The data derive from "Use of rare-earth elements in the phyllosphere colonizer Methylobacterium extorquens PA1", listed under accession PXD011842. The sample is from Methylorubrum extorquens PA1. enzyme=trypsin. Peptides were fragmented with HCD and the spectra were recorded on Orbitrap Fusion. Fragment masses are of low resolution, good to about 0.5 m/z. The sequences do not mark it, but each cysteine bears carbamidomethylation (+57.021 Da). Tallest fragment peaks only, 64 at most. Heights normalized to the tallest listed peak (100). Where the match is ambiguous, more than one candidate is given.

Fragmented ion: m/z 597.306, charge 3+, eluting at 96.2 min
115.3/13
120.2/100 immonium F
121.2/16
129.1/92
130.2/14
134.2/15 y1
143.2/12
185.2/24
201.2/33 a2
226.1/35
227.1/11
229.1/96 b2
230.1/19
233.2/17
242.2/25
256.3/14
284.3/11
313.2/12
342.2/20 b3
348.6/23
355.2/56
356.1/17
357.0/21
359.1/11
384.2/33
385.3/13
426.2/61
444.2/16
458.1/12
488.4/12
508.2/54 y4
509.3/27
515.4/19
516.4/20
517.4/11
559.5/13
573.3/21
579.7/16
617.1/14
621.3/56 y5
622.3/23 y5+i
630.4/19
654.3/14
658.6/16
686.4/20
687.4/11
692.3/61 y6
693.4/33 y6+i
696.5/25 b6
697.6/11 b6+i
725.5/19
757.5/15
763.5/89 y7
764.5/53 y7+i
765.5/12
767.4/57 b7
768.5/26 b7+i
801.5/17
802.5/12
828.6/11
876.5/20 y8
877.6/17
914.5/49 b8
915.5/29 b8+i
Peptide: VEIPQEAFIAALKMDD
Confidence: firm, 99%
PTMs: none; Formula: C80H128N18O26S; Monoisotopic mass: 1788.8968 Da; Share of listed intensity explained: 48%; Backbone bonds with an ion: 10 of 15; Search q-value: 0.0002; Order taken from the database: V1-E2, P4-E6, K13-D15